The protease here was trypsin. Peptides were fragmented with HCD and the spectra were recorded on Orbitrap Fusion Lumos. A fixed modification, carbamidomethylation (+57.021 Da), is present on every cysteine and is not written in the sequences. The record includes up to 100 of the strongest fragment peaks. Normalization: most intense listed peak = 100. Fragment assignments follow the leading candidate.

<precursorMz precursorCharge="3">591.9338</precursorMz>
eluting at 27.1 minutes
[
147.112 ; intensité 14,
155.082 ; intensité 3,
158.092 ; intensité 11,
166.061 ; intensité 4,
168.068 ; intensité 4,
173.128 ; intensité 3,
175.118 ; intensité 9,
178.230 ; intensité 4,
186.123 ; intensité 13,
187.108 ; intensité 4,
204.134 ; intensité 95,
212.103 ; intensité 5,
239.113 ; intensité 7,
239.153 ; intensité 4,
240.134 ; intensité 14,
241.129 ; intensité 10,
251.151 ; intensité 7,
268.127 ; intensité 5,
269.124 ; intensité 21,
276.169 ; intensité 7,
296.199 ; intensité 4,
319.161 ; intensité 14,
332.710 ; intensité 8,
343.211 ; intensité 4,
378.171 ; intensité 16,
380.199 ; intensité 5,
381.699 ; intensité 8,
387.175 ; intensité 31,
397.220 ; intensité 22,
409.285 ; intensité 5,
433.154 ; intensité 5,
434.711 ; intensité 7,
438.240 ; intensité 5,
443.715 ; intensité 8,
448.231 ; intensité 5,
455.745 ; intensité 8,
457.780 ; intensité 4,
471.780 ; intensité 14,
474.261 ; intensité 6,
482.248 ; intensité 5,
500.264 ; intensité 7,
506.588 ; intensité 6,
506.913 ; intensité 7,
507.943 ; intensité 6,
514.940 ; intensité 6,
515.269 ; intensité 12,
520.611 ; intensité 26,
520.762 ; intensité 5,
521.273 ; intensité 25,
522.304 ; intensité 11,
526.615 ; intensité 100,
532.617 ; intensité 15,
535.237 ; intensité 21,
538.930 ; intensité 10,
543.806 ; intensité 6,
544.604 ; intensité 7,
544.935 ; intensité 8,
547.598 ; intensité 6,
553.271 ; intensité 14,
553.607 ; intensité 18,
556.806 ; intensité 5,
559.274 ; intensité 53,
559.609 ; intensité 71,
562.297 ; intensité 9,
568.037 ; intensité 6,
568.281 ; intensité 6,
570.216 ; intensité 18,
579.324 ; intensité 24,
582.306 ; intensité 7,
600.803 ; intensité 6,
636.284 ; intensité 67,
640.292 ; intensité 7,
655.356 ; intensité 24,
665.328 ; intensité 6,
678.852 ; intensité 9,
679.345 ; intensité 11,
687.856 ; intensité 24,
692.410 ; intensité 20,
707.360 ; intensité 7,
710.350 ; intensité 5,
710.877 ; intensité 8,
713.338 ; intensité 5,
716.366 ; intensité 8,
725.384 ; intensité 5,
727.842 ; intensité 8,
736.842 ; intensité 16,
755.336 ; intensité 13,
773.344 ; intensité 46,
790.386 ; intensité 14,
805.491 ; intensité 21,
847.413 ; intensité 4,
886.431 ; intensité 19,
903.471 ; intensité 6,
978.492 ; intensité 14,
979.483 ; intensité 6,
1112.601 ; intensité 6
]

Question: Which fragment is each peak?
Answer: y1+ +K (147.112); y2+ +G (204.134); y3+ +D (319.161); y5+ +SE (535.237); y6+ +T (636.284); y7+ +H (773.344); y7++ (387.175); y8+ +I (886.431); y8++ (443.715); y9++ +I (500.264); y10+ +I (1112.601); y10++ (556.806); y11++ +S(ph) (640.292); y2-H2O+ (186.123); y2-NH3+ (187.108); y7-H2O+ (755.336); y7-H2O++ (378.171); y8-H2O++ (434.711); y12-H3PO4++ (655.356); b3-H3PO4+ (269.124); b4-H3PO4+ (397.220); b7-H3PO4+ (790.386); b8-H3PO4+ (903.471); b9-H3PO4++ (520.762); b13-H3PO4++ (736.842); precursor-H3PO4+++ (559.274); internal-HT (239.113); internal-IH (251.151); internal-TSED (433.154); precursor-H3PO4+++ 13C (559.609)

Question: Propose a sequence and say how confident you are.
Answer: GT(ph)QKS(ph)IIIHTSEDGK [99%]

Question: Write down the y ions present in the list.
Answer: y1, y2, y3, y5, y6, y7, y8, y9, y10 and y11.

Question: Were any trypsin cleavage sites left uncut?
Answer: The chain stayed uncut after K4, which makes 1.

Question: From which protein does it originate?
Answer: Cannabinoid receptor 1 (Cnr1, P47746), residues 313 to 327.

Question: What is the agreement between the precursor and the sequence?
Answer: That is an error of +2.7 ppm, since the calculated m/z is 591.9322.